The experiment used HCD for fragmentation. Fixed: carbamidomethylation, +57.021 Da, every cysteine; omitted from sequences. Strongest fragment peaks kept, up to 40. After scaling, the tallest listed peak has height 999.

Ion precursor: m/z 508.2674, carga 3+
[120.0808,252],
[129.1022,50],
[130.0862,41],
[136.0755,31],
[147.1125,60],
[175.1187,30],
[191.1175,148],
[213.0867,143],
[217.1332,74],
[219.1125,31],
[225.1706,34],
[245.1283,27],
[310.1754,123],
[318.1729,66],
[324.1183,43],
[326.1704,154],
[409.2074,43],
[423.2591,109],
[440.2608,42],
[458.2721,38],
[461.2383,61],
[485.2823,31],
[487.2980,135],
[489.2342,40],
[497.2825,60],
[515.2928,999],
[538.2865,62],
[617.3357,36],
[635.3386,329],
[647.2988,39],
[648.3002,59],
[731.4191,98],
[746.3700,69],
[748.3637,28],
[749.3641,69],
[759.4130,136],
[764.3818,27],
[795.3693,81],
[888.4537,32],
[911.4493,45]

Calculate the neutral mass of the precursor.
Taking the proton mass 1.00728 off the m/z and then multiplying by 3 gives 1521.780 Da.

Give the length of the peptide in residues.
Residue count: 13.

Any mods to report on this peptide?
No reportable modification.

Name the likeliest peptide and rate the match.
RITSGPFEPDLYK - 99%

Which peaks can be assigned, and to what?
147.1125 y1, 310.1754 y2, 423.2591 y3, 538.2865 y4, 635.3386 y5, 318.1729 y5²⁺, 764.3818 y6, 911.4493 y7, 458.2721 b4, 515.2928 b5, 759.4130 b7, 888.4537 b8, 129.1022 y1-H2O, 130.0862 y1-NH3, 746.3700 y6-H2O, 440.2608 b4-H2O, 497.2825 b5-H2O, 487.2980 a5, 731.4191 a7, 213.0867 internal PD, 217.1332 internal PF-CO, 245.1283 internal PF, 326.1704 internal PDL, 489.2342 internal PDLY, 120.0808 imm F, 136.0755 imm Y

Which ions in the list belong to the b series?
b4, b5, b7 and b8.

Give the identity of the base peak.
m/z 515.2928 is identified as b5, representing the first 5 residues (RITSG), charge 1+.